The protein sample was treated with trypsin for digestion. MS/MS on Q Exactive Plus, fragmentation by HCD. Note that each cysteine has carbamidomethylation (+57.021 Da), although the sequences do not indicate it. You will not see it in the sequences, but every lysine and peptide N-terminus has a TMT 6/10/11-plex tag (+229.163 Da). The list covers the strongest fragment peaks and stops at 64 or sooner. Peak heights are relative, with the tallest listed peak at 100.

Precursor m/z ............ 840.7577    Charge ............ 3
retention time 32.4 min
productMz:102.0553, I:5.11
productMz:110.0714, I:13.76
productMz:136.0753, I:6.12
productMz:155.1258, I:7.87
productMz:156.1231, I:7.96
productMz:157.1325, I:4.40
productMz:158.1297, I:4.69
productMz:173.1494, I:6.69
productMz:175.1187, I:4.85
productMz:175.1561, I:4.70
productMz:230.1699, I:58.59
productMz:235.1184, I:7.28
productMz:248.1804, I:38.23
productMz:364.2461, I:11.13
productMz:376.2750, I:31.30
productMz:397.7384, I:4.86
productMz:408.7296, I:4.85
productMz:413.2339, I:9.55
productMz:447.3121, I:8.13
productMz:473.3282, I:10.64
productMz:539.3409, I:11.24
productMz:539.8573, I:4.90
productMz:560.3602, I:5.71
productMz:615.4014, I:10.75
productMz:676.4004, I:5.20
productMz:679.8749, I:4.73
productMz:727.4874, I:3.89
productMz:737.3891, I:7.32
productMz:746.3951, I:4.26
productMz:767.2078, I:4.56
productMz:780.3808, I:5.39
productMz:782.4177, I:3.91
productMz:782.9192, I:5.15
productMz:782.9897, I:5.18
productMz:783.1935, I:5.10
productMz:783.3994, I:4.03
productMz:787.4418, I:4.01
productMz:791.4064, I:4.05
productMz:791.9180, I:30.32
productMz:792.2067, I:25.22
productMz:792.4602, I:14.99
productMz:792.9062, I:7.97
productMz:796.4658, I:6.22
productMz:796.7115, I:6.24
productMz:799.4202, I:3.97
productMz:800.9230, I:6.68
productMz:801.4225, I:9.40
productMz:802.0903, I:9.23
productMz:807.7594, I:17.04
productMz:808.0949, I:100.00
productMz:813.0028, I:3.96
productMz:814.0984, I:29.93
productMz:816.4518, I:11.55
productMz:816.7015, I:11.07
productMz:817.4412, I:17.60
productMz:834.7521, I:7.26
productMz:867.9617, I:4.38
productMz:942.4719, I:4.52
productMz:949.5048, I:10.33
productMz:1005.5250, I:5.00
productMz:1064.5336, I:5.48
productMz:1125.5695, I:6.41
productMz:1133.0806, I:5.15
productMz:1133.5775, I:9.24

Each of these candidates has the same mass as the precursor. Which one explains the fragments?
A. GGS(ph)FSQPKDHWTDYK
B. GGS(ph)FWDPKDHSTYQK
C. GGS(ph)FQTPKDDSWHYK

Candidate C, GGS(ph)FQTPKDDSWHYK.

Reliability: very high
Peaks accounted for: 110.0714 is Imm-H, 136.0753 is Imm-Y, 230.1699 is intact tag, 376.2750 is y(1), 413.2339 is b(3)-H3PO4, 539.3409 is y(2), 676.4004 is y(3), 679.8749 is b(9)-H3PO4++, 737.3891 is b(10)-H3PO4++, 808.0949 is precursor-H3PO4+++, 817.4412 is y(9)++, 834.7521 is precursor-H2O+++, 867.9617 is y(10)++, 942.4719 is b(13)-H3PO4++, 949.5048 is y(5), 1005.5250 is y(12)++, 1064.5336 is y(6)